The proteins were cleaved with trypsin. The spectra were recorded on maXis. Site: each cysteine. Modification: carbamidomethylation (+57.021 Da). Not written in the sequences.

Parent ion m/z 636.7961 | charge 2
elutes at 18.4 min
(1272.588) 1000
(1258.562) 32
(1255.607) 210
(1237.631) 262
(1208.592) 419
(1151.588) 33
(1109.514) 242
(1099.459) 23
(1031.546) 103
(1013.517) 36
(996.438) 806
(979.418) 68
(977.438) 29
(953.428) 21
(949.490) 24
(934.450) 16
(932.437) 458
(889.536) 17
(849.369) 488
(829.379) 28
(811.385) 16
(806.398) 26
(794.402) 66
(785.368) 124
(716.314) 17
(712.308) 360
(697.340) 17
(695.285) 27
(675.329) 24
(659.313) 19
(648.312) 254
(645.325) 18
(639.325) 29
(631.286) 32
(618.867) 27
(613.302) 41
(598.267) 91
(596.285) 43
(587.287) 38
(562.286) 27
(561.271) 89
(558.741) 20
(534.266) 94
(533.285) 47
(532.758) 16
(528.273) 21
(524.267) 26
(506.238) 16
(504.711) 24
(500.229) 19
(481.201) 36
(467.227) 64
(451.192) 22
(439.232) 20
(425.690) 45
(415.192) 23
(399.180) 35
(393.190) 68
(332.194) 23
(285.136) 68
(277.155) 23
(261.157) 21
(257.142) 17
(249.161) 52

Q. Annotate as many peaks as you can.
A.
  451.192 y3
  598.267 y4
  712.308 y5
  849.369 y6
  996.438 y7
  1109.514 y8
  277.155 b2
  675.329 b5
  534.266 y4-CH4SO
  648.312 y5-CH4SO
  695.285 y5-NH3
  785.368 y6-CH4SO
  932.437 y7-CH4SO
  979.418 y7-NH3
  249.161 a2
  1272.588 precursor
  399.180 int. FHN

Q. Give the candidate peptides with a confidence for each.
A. YIFHNFM(ox)ER, probability 0.99